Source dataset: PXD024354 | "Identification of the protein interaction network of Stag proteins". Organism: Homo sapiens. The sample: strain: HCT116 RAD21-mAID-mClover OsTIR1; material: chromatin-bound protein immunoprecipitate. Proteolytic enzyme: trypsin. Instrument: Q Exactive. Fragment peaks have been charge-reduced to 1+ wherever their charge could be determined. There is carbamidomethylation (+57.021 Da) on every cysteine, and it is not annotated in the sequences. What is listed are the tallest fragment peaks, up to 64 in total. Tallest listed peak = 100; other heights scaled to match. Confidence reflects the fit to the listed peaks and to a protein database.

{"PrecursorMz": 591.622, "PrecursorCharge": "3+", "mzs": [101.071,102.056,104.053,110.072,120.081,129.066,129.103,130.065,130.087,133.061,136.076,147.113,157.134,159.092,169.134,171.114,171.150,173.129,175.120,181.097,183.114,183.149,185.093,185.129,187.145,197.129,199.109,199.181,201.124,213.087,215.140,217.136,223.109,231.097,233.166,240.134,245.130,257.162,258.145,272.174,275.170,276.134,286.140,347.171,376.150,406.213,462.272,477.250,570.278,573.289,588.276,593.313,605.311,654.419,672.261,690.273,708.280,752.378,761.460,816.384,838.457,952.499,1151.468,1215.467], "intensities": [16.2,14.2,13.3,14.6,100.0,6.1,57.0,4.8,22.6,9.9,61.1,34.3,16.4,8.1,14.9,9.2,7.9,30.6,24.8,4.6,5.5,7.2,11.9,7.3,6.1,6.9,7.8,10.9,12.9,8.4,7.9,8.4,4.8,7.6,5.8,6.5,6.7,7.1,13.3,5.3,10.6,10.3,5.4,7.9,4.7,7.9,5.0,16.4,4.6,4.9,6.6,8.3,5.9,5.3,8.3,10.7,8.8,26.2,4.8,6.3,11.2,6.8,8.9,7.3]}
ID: DPYSGSTISLFQAMQK
Probability: 99%
Other candidates: none
Theoretical neutral mass: 1771.8451 Da; Intensity explained: 64%; Backbone bonds with an ion: 10 of 15; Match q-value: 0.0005; Species: Homo sapiens; Precursor neutral mass: 1771.844 Da
Fragment ions:
| m/z | ion |
|---|---|
| 120.081 | immonium F |
| 136.076 | immonium Y |
| 129.103 | y1-18 |
| 147.113 | y1 |
| 173.129 | internal-IS-28 |
| 752.378 | y6 |
| 130.087 | y1-17 |
| 477.250 | y4 |
| 101.071 | immonium Q |
| 104.053 | immonium M |
| 258.145 | y2-17 |
| 201.124 | internal-IS |
| 185.093 | a2 |
| 690.273 | b7-18 |
| 275.170 | y2 |
| 276.134 | internal-FQ |
| 708.280 | b7 |
| 213.087 | b2 |
| 406.213 | y3 |
| 215.140 | internal-TI |
| 347.171 | internal-FQA |
| 257.162 | y2-18 |
| 197.129 | internal-TI-18 |
| 952.499 | y8 |
| 187.145 | internal-TI-28 |
| 605.311 | y5 |
| 183.114 | internal-IS-18 |
| 376.150 | b3 |